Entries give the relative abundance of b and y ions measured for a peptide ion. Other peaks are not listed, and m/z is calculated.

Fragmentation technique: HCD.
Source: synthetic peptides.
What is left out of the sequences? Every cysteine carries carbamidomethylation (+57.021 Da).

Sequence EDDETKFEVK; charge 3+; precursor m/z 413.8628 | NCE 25
(880.477 10) [y7]
(865.357 40) [b7]
(751.435 110) [y6]
(650.387 90) [y5]
(555.769 659) [y9++]
(522.292 839) [y4]
(498.256 999) [y8++]
(440.742 190) [y7++]
(376.221 869) [y6++]
(375.224 160) [y3]
(360.104 40) [b3]
(325.697 210) [y5++]
(261.650 100) [y4++]
(246.181 669) [y2]
(245.077 230) [b2]
(147.113 370) [y1]

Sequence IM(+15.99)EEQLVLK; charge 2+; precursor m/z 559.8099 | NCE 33
(1005.529 430) [y8]
(858.493 999) [y7]
(760.355 90) [b6]
(729.451 300) [y6]
(647.271 220) [b5]
(600.408 180) [y5]
(519.212 50) [b4]
(503.268 200) [y8++]
(472.349 160) [y4]
(390.169 90) [b3]
(359.265 220) [y3]
(261.127 300) [b2]
(260.197 500) [y2]
(147.113 519) [y1]

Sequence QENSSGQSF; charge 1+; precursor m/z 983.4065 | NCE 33
(818.328 262) [b8]
(731.295 357) [b7]
(612.262 119) [y6]
(603.237 333) [b6]
(546.215 285) [b5]
(525.230 166) [y5]
(459.183 428) [b4]
(438.198 166) [y4]
(381.177 262) [y3]
(372.151 738) [b3]
(258.108 999) [b2]
(253.118 357) [y2]
(166.086 428) [y1]

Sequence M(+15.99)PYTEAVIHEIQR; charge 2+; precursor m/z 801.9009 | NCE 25
(1428.683 70) [b12]
(1358.706 230) [y11]
(1300.624 50) [b11]
(1195.643 589) [y10]
(1187.540 40) [b10]
(1094.595 380) [y9]
(1058.498 110) [b9]
(965.553 420) [y8]
(921.439 120) [b8]
(894.516 390) [y7]
(808.355 220) [b7]
(795.447 649) [y6]
(728.383 360) [y12++]
(709.286 170) [b6]
(682.363 609) [y5]
(679.857 999) [y11++]
(638.249 110) [b5]
(598.325 130) [y10++]
(545.304 260) [y4]
(509.206 50) [b4]
(416.262 170) [y3]
(408.159 330) [b3]
(303.178 130) [y2]
(245.095 240) [b2]
(175.119 140) [y1]

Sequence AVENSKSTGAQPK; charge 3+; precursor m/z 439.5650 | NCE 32
(903.489 190) [y9]
(816.457 170) [y8]
(688.362 699) [y7]
(623.325 120) [y12++]
(601.330 210) [y6]
(573.791 549) [y11++]
(509.270 250) [y10++]
(500.283 360) [y5]
(452.248 150) [y9++]
(408.732 110) [y8++]
(244.166 999) [y2]
(171.113 440) [b2]
(147.113 310) [y1]

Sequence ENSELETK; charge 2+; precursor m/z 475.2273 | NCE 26
(820.405 110) [y7]
(706.362 909) [y6]
(619.330 360) [y5]
(490.287 999) [y4]
(377.203 579) [y3]
(353.685 110) [y6++]
(248.160 819) [y2]
(244.093 140) [b2]
(147.113 230) [y1]

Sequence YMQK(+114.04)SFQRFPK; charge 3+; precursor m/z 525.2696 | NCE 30
(909.494 160) [y7]
(822.462 60) [y6]
(705.869 999) [y10++]
(675.394 70) [y5]
(665.822 20) [b9++]
(640.349 979) [y9++]
(592.287 20) [b8++]
(576.320 340) [y8++]
(547.335 50) [y4]
(455.251 90) [y7++]
(423.170 30) [b3]
(411.735 20) [y6++]
(391.234 30) [y3]
(338.200 10) [y5++]
(295.111 100) [b2]
(244.166 180) [y2]
(147.113 60) [y1]

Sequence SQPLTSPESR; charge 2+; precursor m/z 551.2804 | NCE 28
(886.463 999) [y8]
(789.410 80) [y7]
(676.326 330) [y6]
(575.278 110) [y5]
(488.246 80) [y4]
(443.735 959) [y8++]
(426.235 20) [b4]
(313.151 20) [b3]
(262.151 30) [y2]
(216.098 390) [b2]

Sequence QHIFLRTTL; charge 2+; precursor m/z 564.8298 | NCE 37
(1000.594 31) [y8]
(863.535 874) [y7]
(750.451 999) [y6]
(603.382 229) [y5]
(500.801 42) [y8++]
(499.283 62) [b8++]
(490.298 156) [y4]
(379.209 62) [b3]
(266.125 104) [b2]
(132.102 21) [y1]

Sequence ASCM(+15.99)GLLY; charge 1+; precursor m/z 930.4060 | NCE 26
(859.369 10) [y7]
(772.337 130) [y6]
(749.332 809) [b7]
(636.248 999) [b6]
(612.306 90) [y5]
(523.164 220) [b5]
(466.142 160) [b4]
(319.107 70) [b3]
(295.165 10) [y2]

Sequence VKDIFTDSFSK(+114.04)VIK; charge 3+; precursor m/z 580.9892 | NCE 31
(1285.679 50) [y10]
(1138.610 130) [y9]
(1053.525 40) [b9]
(1037.563 220) [y8]
(922.536 250) [y7]
(906.457 150) [b8]
(835.504 330) [y6]
(821.446 150) [y13++]
(819.425 180) [b7]
(757.398 70) [y12++]
(741.385 30) [b12++]
(704.398 80) [b6]
(699.885 10) [y11++]
(691.851 50) [b11++]
(688.435 999) [y5]
(643.343 120) [y10++]
(603.350 150) [b5]
(601.403 270) [y4]
(569.809 60) [y9++]
(519.285 30) [y8++]
(461.771 80) [y7++]
(456.282 130) [b4]
(453.732 50) [b8++]
(418.255 130) [y6++]
(410.216 70) [b7++]
(359.265 150) [y3]
(352.703 30) [b6++]
(344.721 80) [y5++]
(343.198 130) [b3]
(260.197 220) [y2]
(228.171 130) [b2]
(147.113 420) [y1]

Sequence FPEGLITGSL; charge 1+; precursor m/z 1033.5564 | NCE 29
(902.462 200) [b9]
(886.488 220) [y9]
(815.430 190) [b8]
(758.408 330) [b7]
(660.393 50) [y7]
(657.361 999) [b6]
(603.371 20) [y6]
(544.277 799) [b5]
(490.287 120) [y5]
(431.193 160) [b4]
(377.203 100) [y4]
(374.171 110) [b3]
(276.155 20) [y3]
(245.128 90) [b2]
(219.134 20) [y2]

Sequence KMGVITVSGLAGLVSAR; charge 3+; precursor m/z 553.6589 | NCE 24
(1114.629 87) [b12]
(1057.607 25) [b11]
(986.570 150) [b10]
(930.537 62) [y10]
(873.486 262) [b9]
(843.505 50) [y9]
(816.465 37) [b8]
(786.483 37) [y8]
(729.433 100) [b7]
(707.410 12) [b15++]
(673.399 450) [y7]
(663.894 12) [b14++]
(630.364 62) [b6]
(614.360 62) [b13++]
(602.362 999) [y6]
(557.818 112) [b12++]
(545.341 162) [y5]
(529.317 212) [b5]
(515.306 75) [y11++]
(493.789 162) [b10++]
(465.772 37) [y10++]
(437.247 62) [b9++]
(432.257 524) [y4]
(416.233 50) [b4]
(408.736 25) [b8++]
(393.745 25) [y8++]
(337.203 100) [y7++]
(333.188 300) [y3]
(301.685 37) [y6++]
(273.174 25) [y5++]
(246.156 87) [y2]
(175.119 37) [y1]